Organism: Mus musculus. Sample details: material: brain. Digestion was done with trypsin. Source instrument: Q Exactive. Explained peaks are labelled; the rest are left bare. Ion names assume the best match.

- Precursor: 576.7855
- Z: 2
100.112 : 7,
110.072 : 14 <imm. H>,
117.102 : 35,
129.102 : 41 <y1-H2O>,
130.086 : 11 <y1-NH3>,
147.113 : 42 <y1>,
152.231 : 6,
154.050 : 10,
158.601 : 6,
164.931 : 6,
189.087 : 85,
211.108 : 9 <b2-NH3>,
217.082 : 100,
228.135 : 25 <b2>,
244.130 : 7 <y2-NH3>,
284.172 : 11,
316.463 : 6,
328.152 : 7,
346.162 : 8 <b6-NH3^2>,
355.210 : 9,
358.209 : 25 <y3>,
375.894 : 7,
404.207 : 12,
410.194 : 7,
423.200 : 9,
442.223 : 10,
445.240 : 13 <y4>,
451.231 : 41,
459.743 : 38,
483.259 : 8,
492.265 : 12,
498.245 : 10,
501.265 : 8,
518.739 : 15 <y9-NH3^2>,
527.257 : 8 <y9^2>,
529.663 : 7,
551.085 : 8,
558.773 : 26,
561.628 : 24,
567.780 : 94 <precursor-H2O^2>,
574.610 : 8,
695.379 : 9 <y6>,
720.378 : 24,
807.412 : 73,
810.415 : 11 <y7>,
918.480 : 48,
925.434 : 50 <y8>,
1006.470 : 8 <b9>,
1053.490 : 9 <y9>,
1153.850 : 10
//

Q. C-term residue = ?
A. Residue: lysine (K).

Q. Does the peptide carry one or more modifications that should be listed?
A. Yes, it bears deamidation on N4.

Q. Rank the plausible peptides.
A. VQDN(+0.98)HLSPNK (prob. 0.99)